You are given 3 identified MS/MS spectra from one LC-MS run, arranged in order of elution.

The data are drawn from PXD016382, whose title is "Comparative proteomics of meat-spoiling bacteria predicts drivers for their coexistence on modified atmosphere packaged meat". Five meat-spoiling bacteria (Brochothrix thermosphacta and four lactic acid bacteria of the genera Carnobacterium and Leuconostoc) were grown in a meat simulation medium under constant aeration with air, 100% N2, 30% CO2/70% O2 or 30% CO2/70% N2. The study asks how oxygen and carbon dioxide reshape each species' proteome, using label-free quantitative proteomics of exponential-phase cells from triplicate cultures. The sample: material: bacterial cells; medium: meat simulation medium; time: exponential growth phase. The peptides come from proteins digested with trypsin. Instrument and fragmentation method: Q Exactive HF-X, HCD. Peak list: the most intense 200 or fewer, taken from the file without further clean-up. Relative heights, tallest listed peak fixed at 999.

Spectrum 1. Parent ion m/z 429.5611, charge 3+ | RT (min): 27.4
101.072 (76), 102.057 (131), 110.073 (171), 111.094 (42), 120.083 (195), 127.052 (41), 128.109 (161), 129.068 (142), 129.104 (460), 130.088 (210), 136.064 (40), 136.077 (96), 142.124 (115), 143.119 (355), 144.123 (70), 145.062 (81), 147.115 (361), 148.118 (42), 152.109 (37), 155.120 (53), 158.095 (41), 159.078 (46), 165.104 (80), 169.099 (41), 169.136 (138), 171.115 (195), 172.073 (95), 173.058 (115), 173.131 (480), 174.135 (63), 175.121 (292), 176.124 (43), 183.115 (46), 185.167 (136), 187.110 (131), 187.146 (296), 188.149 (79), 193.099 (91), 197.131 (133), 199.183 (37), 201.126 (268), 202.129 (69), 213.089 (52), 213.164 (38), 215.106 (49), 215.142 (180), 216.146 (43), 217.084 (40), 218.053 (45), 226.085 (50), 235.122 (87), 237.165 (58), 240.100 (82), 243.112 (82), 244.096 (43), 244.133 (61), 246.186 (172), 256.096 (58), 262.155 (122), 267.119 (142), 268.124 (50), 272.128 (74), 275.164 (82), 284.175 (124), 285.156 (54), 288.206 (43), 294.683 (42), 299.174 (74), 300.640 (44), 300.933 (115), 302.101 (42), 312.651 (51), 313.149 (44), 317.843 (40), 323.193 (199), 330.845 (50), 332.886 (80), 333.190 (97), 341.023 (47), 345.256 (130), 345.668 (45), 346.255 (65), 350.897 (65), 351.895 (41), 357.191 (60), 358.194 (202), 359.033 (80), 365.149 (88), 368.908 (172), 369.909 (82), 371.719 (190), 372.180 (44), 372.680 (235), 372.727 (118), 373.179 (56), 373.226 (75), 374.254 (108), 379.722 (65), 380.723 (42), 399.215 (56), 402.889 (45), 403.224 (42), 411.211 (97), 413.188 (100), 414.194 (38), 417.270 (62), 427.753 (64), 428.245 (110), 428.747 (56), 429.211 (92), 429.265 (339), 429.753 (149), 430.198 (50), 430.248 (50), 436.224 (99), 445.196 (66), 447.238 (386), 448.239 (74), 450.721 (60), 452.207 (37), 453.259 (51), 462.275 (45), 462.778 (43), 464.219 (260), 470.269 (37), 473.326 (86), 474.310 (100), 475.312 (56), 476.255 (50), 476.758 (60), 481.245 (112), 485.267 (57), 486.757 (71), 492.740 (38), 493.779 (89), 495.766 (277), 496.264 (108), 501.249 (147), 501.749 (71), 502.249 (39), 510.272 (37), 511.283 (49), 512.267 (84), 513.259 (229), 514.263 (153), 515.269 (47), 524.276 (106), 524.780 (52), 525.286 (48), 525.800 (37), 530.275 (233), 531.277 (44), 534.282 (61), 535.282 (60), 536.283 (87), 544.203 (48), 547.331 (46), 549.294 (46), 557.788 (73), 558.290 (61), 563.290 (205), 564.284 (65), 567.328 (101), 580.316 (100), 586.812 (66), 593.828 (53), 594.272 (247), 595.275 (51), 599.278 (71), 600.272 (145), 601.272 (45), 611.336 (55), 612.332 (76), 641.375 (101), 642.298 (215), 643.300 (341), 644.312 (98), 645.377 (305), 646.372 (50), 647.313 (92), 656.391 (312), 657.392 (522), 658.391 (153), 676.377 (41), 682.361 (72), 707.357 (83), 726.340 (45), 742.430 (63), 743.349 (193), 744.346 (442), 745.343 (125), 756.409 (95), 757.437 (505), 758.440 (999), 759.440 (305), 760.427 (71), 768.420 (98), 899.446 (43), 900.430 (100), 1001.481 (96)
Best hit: NGENQVGDVAKR
Certainty: 0.90
Interpreted peaks: 101.072 imm. Q, 102.057 imm. E, 158.095 y(1)-17, 172.073 b(2), 175.121 y(1), 176.124 y(1) 13C, 237.165 y(4)^2, 294.683 y(5)^2, 323.193 y(6)^2, 372.727 y(7)^2, 373.226 y(7)^2 13C, 374.254 y(3), 427.753 y(8)-18^2, 473.326 y(4), 485.267 y(9)-17^2, 493.779 y(9)^2, 549.294 y(10)-18^2, 586.812 y(11)^2, 642.298 b(6), 645.377 y(6)

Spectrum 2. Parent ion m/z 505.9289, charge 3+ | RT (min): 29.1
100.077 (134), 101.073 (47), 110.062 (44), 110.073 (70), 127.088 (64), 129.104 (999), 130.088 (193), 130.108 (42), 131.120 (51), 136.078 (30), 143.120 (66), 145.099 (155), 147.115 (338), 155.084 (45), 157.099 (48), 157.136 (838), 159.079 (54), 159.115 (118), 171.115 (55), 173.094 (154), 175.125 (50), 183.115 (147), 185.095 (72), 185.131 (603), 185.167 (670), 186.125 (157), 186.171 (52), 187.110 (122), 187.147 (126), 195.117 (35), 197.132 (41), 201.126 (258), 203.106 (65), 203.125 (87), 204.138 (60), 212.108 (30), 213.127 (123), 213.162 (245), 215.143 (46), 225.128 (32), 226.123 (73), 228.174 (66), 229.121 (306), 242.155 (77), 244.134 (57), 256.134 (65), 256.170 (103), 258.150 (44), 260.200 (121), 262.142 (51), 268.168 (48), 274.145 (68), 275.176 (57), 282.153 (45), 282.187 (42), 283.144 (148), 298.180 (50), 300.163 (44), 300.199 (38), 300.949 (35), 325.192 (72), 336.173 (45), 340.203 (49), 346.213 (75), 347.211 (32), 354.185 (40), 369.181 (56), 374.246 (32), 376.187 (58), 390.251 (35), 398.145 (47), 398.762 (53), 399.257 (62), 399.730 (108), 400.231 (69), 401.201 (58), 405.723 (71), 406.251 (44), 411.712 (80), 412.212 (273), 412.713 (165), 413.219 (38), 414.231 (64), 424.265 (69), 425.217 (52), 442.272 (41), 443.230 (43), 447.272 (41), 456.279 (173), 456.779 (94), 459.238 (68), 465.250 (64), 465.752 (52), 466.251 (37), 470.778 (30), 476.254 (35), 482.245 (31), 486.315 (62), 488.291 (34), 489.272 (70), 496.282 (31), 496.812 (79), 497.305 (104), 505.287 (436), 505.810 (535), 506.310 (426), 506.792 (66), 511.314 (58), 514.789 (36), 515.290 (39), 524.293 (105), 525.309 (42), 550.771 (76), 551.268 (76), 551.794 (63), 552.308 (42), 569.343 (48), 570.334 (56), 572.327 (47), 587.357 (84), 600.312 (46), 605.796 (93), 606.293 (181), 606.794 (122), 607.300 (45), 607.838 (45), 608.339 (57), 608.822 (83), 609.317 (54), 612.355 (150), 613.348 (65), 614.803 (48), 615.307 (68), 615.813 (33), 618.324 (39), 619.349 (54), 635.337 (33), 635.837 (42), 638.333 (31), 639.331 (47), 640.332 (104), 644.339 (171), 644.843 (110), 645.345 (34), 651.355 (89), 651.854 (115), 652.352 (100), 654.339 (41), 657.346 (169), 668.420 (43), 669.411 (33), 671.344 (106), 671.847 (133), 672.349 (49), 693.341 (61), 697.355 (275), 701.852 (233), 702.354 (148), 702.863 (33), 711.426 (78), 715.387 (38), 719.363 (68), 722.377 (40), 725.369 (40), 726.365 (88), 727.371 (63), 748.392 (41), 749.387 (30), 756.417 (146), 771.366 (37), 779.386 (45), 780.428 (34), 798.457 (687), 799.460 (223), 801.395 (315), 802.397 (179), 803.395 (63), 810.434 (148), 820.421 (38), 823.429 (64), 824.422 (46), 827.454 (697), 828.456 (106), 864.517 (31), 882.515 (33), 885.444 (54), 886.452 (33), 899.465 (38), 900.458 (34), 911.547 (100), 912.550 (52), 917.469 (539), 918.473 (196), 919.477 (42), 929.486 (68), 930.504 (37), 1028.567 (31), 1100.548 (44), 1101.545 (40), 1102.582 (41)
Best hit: LDANGKPTTELNDK
Certainty: 0.90
Interpreted peaks: 129.104 y(1)-18, 130.088 y(1)-17, 130.108 y(1)-18 13C, 147.115 y(1), 201.126 a(2), 229.121 b(2), 244.134 y(2)-18, 262.142 y(2), 300.163 b(3), 376.187 y(3), 459.238 y(8)^2, 489.272 y(4), 551.794 y(10)^2, 600.312 y(5)-18, 608.822 y(11)^2, 618.324 y(5), 635.337 y(12)-18^2, 635.837 y(12)-18^2 13C, 644.339 y(12)^2, 644.843 y(12)^2 13C, 645.345 y(12)^2 13C2, 693.341 y(13)-17^2, 701.852 y(13)^2, 702.354 y(13)^2 13C, 719.363 y(6), 820.421 y(7), 899.465 y(8)-18, 917.469 y(8), 918.473 y(8) 13C, 919.477 y(8) 13C2, 1102.582 y(10)

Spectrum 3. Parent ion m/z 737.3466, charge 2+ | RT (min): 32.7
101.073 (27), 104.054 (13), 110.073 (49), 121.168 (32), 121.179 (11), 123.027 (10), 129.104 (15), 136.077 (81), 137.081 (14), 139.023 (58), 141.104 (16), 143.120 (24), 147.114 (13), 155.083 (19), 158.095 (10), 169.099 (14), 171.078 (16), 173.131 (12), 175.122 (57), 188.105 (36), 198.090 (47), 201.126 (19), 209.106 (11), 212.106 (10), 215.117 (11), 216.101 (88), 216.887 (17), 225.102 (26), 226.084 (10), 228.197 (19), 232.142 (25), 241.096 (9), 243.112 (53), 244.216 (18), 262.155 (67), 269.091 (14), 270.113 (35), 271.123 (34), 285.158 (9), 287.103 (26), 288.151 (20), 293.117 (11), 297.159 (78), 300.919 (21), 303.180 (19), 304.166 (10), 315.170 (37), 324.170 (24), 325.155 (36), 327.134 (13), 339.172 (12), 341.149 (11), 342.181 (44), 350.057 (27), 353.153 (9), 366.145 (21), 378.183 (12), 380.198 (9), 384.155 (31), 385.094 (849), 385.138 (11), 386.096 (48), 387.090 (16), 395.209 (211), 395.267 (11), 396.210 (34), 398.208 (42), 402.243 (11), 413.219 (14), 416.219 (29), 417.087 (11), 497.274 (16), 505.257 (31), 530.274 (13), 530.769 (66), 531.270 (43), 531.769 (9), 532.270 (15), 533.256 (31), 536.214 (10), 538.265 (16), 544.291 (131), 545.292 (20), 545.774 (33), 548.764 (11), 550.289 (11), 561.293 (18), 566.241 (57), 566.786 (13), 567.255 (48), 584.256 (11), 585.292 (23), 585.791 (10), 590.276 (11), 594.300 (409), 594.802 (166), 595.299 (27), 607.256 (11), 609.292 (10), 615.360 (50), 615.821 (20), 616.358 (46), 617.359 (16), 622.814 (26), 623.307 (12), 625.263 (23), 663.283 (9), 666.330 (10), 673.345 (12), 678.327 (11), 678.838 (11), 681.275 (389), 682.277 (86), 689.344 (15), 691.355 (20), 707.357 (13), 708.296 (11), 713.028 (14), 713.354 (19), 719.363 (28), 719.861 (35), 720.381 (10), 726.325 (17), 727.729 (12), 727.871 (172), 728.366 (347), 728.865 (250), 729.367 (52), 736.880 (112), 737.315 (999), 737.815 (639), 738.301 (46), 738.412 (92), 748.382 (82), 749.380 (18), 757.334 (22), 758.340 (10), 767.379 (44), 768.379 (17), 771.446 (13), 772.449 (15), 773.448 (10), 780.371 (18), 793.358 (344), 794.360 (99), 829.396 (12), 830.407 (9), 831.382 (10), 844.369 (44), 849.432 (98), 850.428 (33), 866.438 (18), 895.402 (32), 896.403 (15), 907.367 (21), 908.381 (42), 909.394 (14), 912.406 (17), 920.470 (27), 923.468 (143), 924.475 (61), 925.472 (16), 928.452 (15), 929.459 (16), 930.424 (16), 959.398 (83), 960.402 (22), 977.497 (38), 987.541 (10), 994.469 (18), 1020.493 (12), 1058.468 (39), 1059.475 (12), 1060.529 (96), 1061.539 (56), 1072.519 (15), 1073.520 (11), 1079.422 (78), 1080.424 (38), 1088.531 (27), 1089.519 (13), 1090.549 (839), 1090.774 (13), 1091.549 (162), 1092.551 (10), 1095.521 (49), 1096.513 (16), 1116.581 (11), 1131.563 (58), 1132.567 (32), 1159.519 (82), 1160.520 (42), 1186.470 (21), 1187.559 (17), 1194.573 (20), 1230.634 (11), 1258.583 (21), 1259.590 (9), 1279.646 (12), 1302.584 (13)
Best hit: NTVTVDSYGSGM(ox)AR
Certainty: 0.90
Interpreted peaks: 104.054 imm. M, 136.077 imm. Y, 137.081 imm. Y 13C, 158.095 y(1)-17, 175.122 y(1), 188.105 a(2), 198.090 b(2)-18, 216.101 b(2), 297.159 b(3)-18, 315.170 b(3), 398.208 b(4)-18, 416.219 b(4), 497.274 b(5)-18, 530.274 y(6)-64, 757.334 y(7), 758.340 y(7) 13C, 780.371 y(8)-64, 844.369 y(8), 895.402 y(9)-64, 896.403 y(9)-64 13C, 959.398 y(9), 960.402 y(9) 13C, 994.469 y(10)-64, 1058.468 y(10), 1059.475 y(10) 13C, 1095.521 y(11)-64, 1159.519 y(11), 1160.520 y(11) 13C, 1258.583 y(12), 1259.590 y(12) 13C